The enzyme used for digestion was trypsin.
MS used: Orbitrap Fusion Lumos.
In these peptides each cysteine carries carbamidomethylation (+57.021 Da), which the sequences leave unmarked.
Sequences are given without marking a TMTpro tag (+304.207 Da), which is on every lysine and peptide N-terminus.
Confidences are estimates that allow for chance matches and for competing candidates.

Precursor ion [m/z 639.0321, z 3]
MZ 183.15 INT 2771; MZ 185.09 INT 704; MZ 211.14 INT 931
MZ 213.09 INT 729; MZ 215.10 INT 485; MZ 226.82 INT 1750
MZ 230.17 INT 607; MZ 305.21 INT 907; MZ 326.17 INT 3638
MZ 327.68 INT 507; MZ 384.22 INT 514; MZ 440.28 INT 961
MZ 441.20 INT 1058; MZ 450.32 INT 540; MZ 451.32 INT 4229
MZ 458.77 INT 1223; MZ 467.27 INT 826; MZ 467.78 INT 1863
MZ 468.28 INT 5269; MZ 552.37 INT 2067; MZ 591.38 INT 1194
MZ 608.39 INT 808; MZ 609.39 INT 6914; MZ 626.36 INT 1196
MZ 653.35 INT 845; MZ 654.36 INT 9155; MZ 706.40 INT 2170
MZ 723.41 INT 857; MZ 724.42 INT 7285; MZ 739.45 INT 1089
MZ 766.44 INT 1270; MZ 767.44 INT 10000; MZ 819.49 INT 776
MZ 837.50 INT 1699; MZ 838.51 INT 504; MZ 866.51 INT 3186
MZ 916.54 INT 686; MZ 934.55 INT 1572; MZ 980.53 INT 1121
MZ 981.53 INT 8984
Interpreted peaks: y1 +K = 451.32, y2 +T = 552.37, y3 +G = 609.39, y4 +D = 724.42, y5 +L = 837.50, y6 +P = 934.55, y6^2 = 467.78, b1 +Y = 468.28, b2 +W = 654.36, b3 +L = 767.44, b4 +V = 866.51, b5 +D = 981.53, y3-H2O = 591.38, y4-H2O = 706.40, y5-H2O = 819.49, y6-H2O = 916.54, y6-H2O^2 = 458.77, a1 = 440.28, a2 = 626.36, a3 = 739.45, a4 = 838.51, internal PL-CO = 183.15, internal DP-CO = 185.09, internal PL = 211.14, internal DP = 213.09, internal VD = 215.10, internal DPL = 326.17, internal DPLD = 441.20, cleaved tag = 305.21
Shortlist:
1. YWLVDPLDGTK (confident, 99%)
Mods: only the fixed ones
Elemental formula: C78[13C]14H141N15[15N]4O24
Precursor error: -0.2 ppm
Matched intensity: 90%
Cleavages seen: 10 of 10
Measured neutral mass: 1914.074 Da